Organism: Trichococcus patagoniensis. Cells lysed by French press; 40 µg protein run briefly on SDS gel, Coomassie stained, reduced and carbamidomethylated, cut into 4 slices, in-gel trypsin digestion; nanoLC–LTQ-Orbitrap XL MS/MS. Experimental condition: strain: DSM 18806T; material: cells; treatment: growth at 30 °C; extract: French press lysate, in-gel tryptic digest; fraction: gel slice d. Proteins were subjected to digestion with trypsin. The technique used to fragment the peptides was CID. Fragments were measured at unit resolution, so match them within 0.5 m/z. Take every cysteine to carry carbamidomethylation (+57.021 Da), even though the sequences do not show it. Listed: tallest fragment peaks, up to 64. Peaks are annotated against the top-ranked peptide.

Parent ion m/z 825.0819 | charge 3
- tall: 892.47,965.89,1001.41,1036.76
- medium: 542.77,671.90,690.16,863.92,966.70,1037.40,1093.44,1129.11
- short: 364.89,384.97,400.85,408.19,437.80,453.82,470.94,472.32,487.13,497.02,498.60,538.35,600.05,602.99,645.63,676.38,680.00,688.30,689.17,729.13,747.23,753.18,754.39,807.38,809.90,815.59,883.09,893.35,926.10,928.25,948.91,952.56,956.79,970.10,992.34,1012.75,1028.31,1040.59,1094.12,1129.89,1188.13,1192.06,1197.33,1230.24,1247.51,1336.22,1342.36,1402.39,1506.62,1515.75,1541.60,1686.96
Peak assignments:
487.13 → y4
600.05 → y5
863.92 → y14++
892.47 → y15++
965.89 → y16++
1001.41 → y17++
1036.76 → y18++
1093.44 → y19++
1129.11 → y20++
690.16 → b7
747.23 → b8
1506.62 → y12-H2O
729.13 → b8-H2O
Leading candidate: SEALAAFGSDEIYVEKYIQDPK [90%]
PTMs: none; Chemical formula: C112H169N25O38; Calculated mass: 2472.2060 Da; Precursor error: +7.2 ppm; Matched intensity: 65%; Bond coverage: 9 of 21; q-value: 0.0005; From protein: Pyruvate carboxylase (C8U37_10548, A0A2T5IMW3); Order not shown by the fragments: S1-E2, S9-Y17, Q19-K22